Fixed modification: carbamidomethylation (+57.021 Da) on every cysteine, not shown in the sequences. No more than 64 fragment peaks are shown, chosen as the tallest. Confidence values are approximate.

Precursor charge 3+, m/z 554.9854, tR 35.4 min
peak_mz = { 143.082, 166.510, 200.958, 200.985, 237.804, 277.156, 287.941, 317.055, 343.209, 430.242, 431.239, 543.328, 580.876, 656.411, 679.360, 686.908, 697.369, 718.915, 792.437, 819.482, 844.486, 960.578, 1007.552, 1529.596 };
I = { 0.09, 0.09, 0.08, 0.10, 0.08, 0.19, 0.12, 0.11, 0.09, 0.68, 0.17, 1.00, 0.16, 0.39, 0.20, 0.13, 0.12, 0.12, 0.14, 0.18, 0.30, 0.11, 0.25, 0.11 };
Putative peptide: VKEISTSVYLLSPAR
Match confidence: highly likely
Other possibilities: -
Modifications: none
Formula: C75H127N19O23
Calculated monoisotopic mass: 1661.9352 Da
Explained intensity: 62%
Bonds covered: 5 of 14
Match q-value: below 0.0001
Protein: Cell division protein SepF (sepF, A0A0D8FWK0)
Residues: 135-149
Organism: Ferrimicrobium acidiphilum
Precursor neutral mass: 1661.934 Da
Order not fixed by the main ion series: V1-V8, P13-R15
Peak assignments: 277.156 internal-YL, 343.209 y3+, 430.242 y4+, 543.328 y5+, 656.411 y6+, 819.482 y7+, 844.486 b8+, 1007.552 b9+

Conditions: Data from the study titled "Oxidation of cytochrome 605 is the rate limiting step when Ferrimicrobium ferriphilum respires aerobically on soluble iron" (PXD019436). Biological source: Ferrimicrobium acidiphilum DSM 19497. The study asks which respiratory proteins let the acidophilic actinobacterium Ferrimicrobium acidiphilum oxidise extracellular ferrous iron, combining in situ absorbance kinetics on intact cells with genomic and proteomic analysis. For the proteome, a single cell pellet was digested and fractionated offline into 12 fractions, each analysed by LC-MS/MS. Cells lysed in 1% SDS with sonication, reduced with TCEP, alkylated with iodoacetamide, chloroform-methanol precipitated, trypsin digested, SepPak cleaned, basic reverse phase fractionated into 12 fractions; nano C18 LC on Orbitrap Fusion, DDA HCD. Sample conditions: strain: DSM 19497; material: cells. Cleavage enzyme: trypsin. MS2 spectra: HCD, acquired on Orbitrap Fusion.